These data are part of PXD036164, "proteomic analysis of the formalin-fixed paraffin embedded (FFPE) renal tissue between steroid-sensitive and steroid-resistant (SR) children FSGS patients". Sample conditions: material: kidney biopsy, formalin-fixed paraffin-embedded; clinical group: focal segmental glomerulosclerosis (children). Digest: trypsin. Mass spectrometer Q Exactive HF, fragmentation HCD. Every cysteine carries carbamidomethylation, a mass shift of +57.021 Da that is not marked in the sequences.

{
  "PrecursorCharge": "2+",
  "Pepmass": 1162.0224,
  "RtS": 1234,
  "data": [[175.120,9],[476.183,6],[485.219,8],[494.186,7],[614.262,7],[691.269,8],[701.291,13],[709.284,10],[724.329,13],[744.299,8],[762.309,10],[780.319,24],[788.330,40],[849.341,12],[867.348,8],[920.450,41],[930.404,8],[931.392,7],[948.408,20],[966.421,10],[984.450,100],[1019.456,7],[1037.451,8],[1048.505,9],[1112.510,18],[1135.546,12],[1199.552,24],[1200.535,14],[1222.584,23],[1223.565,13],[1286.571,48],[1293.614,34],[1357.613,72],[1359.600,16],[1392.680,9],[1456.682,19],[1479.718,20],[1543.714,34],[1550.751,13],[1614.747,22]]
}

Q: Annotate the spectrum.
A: 175.12 -> y(1) +R, 485.22 -> y(3) +M(+15.99)Y, 614.26 -> y(4) +E, 701.29 -> y(5) +S, 788.33 -> y(6) +S, 984.45 -> y(8) +PV, 1112.51 -> y(9) +Q, 1199.55 -> y(10) +S, 1286.57 -> y(11) +S, 1357.61 -> y(12) +A, 1456.68 -> y(13) +V, 1543.71 -> y(14) +S, 1614.75 -> y(15) +A, 494.19 -> b(5), 709.28 -> b(7) +SQ, 780.32 -> b(8) +A, 867.35 -> b(9) +S, 966.42 -> b(10) +V, 1037.45 -> b(11) +A, 724.33 -> y(6)-CH4SO, 920.45 -> y(8)-CH4SO, 1048.51 -> y(9)-CH4SO, 1135.55 -> y(10)-CH4SO, 1293.61 -> y(12)-CH4SO, 1392.68 -> y(13)-CH4SO, 1479.72 -> y(14)-CH4SO, 1550.75 -> y(15)-CH4SO, 476.18 -> b(5)-H2O, 691.27 -> b(7)-H2O, 762.31 -> b(8)-H2O, 849.34 -> b(9)-H2O, 948.41 -> b(10)-H2O, 1019.46 -> b(11)-H2O

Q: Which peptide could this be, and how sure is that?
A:
1) DSFGSSQASVASSQPVSSEM(+15.99)YR	firm, 99%

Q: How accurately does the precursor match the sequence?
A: The error is +10.0 ppm, given a calculated m/z of 1162.0108.